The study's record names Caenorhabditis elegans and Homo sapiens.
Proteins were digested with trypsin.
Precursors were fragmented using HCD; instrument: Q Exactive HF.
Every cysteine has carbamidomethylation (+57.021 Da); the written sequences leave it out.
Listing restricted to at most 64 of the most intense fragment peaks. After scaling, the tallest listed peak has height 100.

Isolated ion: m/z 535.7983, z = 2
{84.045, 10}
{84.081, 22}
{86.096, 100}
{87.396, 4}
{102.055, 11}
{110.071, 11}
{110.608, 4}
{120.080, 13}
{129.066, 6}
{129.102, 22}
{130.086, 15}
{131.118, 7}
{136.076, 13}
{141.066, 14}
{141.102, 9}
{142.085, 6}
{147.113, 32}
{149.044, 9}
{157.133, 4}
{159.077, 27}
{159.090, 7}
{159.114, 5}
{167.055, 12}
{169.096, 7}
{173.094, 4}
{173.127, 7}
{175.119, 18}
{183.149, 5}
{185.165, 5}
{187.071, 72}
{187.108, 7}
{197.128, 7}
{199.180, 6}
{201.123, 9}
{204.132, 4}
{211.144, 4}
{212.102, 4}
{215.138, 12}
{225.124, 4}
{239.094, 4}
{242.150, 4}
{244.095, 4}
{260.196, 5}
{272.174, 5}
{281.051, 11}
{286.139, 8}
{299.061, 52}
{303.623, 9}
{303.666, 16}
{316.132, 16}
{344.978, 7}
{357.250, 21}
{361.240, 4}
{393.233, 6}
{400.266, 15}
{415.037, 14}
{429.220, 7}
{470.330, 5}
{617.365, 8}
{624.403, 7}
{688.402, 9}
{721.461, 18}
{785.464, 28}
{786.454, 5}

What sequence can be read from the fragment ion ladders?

Converting the precursor at m/z 535.7983 (2+) to neutral mass gives 1069.582 Da.

y series from the C-terminal end, starting value H2O + H+ (19.018):
y1 147.113: +128.095 = K
y2 260.196: +113.083 = L/I
y3 357.250: +97.054 = P
y4 470.330: +113.080 = L/I
y5 617.365: +147.035 = M(+15.99)
y6 688.402: +71.037 = A
y7 785.464: +97.062 = P
Delta mass, final y ion to intact peptide (MH+): 285.13 = a mass that would fit E + R

Reading the b ions from the N-terminus, with a proton (1.007) as the start:
b ion 187.071: +186.064 = a mass that would fit W, or A + D, or E + G
b ion 286.139: +99.068 = V

Together the steps give [gap 186.064]VPAM[Oxidation]LPLK, with each open stretch written as its mass. L is written for L/I.

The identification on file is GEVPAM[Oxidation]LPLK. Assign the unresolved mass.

186.064 = GE (calculated 186.064)
The peptide's calculated mass is 1069.584 Da.

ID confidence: 99%
Identified fragments:
84.045,Imm-E-H2O
84.081,Imm-K-NH3
86.096,Imm-L/I
102.055,Imm-E
129.102,y1-H2O
130.086,y1-NH3
141.102,internal PA-CO
147.113,y1
159.077,a2
169.096,internal PA
183.149,internal LP-CO
187.071,b2
197.128,internal VP
211.144,internal LP
260.196,y2
286.139,b3
316.132,internal PAM[Oxidation]
357.250,y3
393.233,y7++
470.330,y4
617.365,y5
624.403,y6-CH4SO
688.402,y6
721.461,y7-CH4SO
785.464,y7